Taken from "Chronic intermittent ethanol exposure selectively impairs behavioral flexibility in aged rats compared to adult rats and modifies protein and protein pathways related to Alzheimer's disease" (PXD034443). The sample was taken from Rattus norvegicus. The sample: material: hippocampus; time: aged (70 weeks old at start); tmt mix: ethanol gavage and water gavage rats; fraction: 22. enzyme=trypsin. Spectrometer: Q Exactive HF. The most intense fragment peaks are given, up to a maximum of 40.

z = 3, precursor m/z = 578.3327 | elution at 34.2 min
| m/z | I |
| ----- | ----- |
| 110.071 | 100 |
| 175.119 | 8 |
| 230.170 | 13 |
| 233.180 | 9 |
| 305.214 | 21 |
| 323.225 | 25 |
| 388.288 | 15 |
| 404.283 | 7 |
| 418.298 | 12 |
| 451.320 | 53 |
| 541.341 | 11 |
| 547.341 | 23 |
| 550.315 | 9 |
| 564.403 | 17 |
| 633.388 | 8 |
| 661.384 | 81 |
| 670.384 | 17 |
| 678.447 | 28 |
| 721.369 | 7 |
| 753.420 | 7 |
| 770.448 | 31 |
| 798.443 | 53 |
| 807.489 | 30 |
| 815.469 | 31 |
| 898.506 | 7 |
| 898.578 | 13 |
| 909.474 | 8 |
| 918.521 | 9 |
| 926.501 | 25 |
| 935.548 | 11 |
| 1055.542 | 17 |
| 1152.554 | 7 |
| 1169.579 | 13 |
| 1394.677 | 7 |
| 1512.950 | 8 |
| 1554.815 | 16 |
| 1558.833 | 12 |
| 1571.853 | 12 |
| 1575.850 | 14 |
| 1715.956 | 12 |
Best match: [+304.2071]-LENHQENLK[+304.2071] 99%
Modified residues: a TMTpro tag on the N-terminus and a TMTpro tag on K9
Formula: C63[13C]14H127N17[15N]4O23
Explained intensity: 69%
Bond coverage: 8 of 8
Protein's organism: Rattus norvegicus
Peak labels: 110.071 -> imm H, 305.214 -> cleaved tag, 418.298 -> b1, 451.320 -> y1, 547.341 -> b2, 564.403 -> y2, 633.388 -> a3, 661.384 -> b3, 678.447 -> y3, 770.448 -> a4, 798.443 -> b4, 807.489 -> y4, 898.506 -> a5, 909.474 -> b5-NH3, 918.521 -> y5-NH3, 926.501 -> b5, 935.548 -> y5, 1055.542 -> b6, 1152.554 -> b7-NH3, 1169.579 -> b7